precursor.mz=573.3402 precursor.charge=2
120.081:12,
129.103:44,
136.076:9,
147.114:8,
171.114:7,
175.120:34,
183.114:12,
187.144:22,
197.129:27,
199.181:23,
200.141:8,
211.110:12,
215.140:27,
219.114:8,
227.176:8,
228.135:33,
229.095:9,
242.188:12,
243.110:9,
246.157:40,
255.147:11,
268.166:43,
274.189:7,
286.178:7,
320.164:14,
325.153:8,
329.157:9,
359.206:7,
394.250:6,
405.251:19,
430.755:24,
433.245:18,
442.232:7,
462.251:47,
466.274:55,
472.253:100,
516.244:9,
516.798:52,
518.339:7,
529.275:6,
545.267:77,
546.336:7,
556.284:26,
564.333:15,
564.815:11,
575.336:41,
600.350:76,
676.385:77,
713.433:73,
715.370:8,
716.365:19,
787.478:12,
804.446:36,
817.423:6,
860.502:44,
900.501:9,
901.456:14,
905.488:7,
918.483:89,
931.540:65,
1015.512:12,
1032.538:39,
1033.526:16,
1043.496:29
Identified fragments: y1 175.120, y2 246.157, y4 472.253, y5 600.350, y6 713.433, y7 860.502, y7²⁺ 430.755, y8 931.540, y8²⁺ 466.274, y9²⁺ 516.798, b2 215.140, b3 286.178, b4 433.245, b5 546.336, b2-H2O 197.129, b3-H2O 268.166, a2 187.144, a4 405.251, a5 518.339, precursor-H2O²⁺ 564.333, int. AF 219.114, int. LK 242.188, int. TAF 320.164, Imm-F 120.081
Interpretation: LTAFLKPEAR (0.99)
PTMs: none | Molecular formula: C53H88N14O14 | Explained intensity: 49% | Observed mass: 1144.666 Da

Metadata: The sample originates from Desulfofundulus sp. TPOSR. Recorded for this sample: strain: TPOSR (DSM 110707); genome: GCF_011393055.1; material: cells; treatment: lactate (20 mM) as electron donor; time: mid-exponential phase. Digestion protease: trypsin. Fragment spectra were generated by HCD and measured on Orbitrap Exploris 480.